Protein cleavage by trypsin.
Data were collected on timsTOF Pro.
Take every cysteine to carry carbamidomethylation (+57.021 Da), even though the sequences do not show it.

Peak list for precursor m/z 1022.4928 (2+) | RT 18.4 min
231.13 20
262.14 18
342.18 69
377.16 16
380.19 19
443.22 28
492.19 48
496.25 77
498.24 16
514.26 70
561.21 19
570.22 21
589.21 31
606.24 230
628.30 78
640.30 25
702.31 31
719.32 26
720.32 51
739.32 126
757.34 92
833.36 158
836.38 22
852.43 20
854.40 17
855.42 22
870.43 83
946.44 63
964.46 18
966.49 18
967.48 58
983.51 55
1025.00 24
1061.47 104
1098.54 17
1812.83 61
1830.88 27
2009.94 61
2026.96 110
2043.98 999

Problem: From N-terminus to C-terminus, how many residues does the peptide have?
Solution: 18 residues long.

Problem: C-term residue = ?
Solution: Lysine (K).

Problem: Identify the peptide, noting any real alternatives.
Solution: VNQTANELIDLNINDDDK, probability 0.99

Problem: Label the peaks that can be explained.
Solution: [(262.14, "y_2 +DK"), (377.16, "y_3 +D"), (492.19, "y_4 +D"), (606.24, "y_5 +N"), (719.32, "y_6 +I"), (833.36, "y_7 +N"), (946.44, "y_8 +L"), (1061.47, "y_9 +D"), (1830.88, "y_16"), (342.18, "b_3 +VNQ"), (443.22, "b_4 +T"), (514.26, "b_5 +A"), (628.30, "b_6 +N"), (757.34, "b_7 +E"), (870.43, "b_8 +L"), (983.51, "b_9 +I"), (1098.54, "b_10 +D"), (589.21, "y_5-NH3"), (702.31, "y_6-NH3"), (1812.83, "y_16-H2O"), (964.46, "y_17-NH3++"), (496.25, "b_5-H2O"), (852.43, "b_8-H2O"), (966.49, "b_9-NH3"), (2043.98, "p")]

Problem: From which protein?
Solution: Vacuolar protein sorting-associated protein 1 (VPS1, P21576), residues 84 to 101.

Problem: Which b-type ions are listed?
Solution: b3, b4, b5, b6, b7, b8, b9 and b10.

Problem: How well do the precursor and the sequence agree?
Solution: That is an error of -2.2 ppm, since the calculated m/z is 1022.4951.

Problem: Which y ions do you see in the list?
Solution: y2, y3, y4, y5, y6, y7, y8, y9 and y16.